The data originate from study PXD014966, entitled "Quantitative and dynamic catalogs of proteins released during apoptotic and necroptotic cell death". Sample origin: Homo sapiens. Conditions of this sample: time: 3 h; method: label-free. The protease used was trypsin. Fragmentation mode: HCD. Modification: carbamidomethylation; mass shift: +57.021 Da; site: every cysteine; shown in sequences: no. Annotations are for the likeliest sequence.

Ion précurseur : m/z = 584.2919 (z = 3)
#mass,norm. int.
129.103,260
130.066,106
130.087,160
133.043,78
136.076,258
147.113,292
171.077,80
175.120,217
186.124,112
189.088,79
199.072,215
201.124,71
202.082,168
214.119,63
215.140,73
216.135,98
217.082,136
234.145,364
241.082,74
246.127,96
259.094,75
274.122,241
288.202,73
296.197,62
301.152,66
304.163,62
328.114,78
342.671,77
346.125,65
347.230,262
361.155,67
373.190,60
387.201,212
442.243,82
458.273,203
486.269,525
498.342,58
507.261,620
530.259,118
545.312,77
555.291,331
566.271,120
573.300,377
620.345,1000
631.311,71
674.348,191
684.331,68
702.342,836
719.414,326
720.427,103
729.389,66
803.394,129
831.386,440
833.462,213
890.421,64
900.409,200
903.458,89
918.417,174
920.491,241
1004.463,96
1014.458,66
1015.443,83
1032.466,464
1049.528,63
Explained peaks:
- 147.113: y1
- 234.145: y2
- 347.230: y3
- 507.261: y4
- 620.345: y5
- 719.414: y6
- 833.462: y7
- 920.491: y8
- 1049.528: y9
- 387.201: b3
- 486.269: b4
- 573.300: b5
- 702.342: b6
- 831.386: b7
- 918.417: b8
- 1032.466: b9
- 566.271: b10(2+)
- 129.103: y1-H2O
- 130.087: y1-NH3
- 216.135: y2-H2O
- 903.458: y8-NH3
- 555.291: b5-H2O
- 684.331: b6-H2O
- 342.671: b6-H2O(2+)
- 900.409: b8-H2O
- 1014.458: b9-H2O
- 1015.443: b9-NH3
- 458.273: a4
- 674.348: a6
- 803.394: a7
- 890.421: a8
- 1004.463: a9
- 186.124: internal NV-CO
- 189.088: internal SE-CO
- 199.072: internal SE-H2O
- 201.124: internal TV
- 202.082: internal SN
- 214.119: internal NV
- 217.082: internal SE
- 241.082: internal EE-H2O
- 246.127: internal LC-CO
- 259.094: internal EE
- 274.122: internal LC
- 301.152: internal SNV
- 328.114: internal SEE-H2O
- 346.125: internal SEE
- 361.155: internal CLS
- 373.190: internal VLC
- 133.043: imm(C(cam))
Rank 1: RETVSEESNVLCLSK
Reliability: near certain, 99%
Alternative assignments: none in contention
PTMs: only the fixed ones
Specificity: one end was not made by the enzyme
Residues the ladder does not order: R1-T3